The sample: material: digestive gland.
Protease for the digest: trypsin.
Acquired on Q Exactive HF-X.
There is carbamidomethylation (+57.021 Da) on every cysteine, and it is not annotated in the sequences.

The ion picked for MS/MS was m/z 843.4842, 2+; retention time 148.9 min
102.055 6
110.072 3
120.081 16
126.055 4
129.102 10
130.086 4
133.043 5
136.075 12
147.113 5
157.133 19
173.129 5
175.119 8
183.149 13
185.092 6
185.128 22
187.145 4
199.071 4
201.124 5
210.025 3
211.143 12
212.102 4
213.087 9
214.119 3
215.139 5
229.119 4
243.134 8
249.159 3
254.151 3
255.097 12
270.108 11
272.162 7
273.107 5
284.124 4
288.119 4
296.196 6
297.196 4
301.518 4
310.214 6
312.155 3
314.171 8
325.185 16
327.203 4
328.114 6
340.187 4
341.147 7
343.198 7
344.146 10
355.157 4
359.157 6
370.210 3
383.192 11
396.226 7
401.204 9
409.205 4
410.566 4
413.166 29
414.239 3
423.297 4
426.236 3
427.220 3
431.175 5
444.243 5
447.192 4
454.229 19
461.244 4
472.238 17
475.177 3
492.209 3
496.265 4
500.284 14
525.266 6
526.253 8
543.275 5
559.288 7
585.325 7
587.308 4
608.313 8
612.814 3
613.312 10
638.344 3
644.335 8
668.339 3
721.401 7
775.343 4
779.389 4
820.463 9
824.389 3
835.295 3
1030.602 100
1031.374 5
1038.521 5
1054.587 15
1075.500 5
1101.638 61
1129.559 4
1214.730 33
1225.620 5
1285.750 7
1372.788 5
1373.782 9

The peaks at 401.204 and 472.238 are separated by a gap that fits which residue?
Peak-to-peak difference 71.034; matches alanine (A), residue mass 71.037.

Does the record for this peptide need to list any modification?
Nope.

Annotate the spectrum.
175.12 -> y1; 461.24 -> y4; 608.31 -> y5; 721.40 -> y6; 820.46 -> y7; 1030.60 -> y9; 1101.64 -> y10; 1214.73 -> y11; 1285.75 -> y12; 1372.79 -> y13; 185.13 -> b2; 314.17 -> b3; 401.20 -> b4; 472.24 -> b5; 585.33 -> b6; 383.19 -> b4-18; 454.23 -> b5-18; 638.34 -> b7-18; 157.13 -> a2; 444.24 -> a5; 183.15 -> internal PI-28; 211.14 -> internal PI; 215.14 -> internal LE-28; 243.13 -> internal LE; 254.15 -> internal SAI-18; 270.11 -> internal ESA-18; 272.16 -> internal SAI; 288.12 -> internal ESA; 310.21 -> internal PIV; 343.20 -> internal SAIA; 423.30 -> internal PIVI; 102.06 -> immonium E; 120.08 -> immonium F; 1373.78 -> y13 iso1

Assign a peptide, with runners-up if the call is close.
ALESAIAPIVIFATNR
Chance of being right: 99%

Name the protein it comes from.
RuvB-like helicase (DPMN_117986, A0A9D4JLG3, Dreissena polymorpha), residues 318 to 333.